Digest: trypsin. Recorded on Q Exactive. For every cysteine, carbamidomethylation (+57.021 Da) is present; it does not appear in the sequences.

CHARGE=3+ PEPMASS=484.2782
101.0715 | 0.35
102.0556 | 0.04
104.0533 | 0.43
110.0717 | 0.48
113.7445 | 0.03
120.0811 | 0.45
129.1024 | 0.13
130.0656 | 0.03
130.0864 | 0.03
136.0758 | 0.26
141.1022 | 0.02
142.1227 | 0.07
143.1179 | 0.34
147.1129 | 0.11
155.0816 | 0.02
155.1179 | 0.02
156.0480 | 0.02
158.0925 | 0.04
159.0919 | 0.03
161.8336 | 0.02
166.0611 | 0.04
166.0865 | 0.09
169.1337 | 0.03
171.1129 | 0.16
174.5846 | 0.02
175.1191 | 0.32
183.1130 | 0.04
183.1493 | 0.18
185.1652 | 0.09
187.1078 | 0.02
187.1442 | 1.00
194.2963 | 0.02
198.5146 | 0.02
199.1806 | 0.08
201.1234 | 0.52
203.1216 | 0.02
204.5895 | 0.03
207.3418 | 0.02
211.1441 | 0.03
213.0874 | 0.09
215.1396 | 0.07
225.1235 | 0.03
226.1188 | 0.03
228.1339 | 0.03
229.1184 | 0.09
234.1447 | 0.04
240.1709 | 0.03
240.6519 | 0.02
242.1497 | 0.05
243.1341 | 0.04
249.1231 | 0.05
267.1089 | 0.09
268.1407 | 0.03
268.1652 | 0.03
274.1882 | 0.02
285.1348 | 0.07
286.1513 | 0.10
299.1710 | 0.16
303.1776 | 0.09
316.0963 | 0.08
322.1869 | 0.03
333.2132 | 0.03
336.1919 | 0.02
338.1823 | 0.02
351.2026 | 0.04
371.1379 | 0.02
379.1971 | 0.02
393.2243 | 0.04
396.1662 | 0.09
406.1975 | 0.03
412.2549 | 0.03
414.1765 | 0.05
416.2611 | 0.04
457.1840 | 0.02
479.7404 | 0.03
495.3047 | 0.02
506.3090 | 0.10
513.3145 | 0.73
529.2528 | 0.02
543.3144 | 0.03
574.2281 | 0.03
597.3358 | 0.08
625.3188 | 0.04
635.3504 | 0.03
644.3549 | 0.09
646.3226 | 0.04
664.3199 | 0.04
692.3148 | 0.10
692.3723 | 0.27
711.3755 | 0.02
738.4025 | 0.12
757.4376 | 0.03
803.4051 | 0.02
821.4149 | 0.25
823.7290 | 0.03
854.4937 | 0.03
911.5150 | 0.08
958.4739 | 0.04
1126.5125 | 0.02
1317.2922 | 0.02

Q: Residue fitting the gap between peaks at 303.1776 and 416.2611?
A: Spacing 113.0835 -> leucine or isoleucine (L/I), residue mass 113.0841.

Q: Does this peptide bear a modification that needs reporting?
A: No.

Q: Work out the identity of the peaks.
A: 175.12 = y1+ +R, 303.18 = y2+ +Q, 416.26 = y3+ +I, 513.31 = y4+ +P, 644.35 = y5+ +M, 757.44 = y6+ +I, 854.49 = y7+ +P, 911.52 = y8+ +G, 171.11 = b2+ +AV, 299.17 = b3+ +Q, 412.25 = b4+ +L, 597.34 = b6+ +QG, 158.09 = y1-NH3+, 286.15 = y2-NH3+, 495.30 = y4-H2O+, 143.12 = a2+, 268.17 = internal GPI, 101.07 = Q immonium, 104.05 = M immonium

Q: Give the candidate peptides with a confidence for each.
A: AVQLQGPIMPIQR
Assignment confidence: almost certain, 99%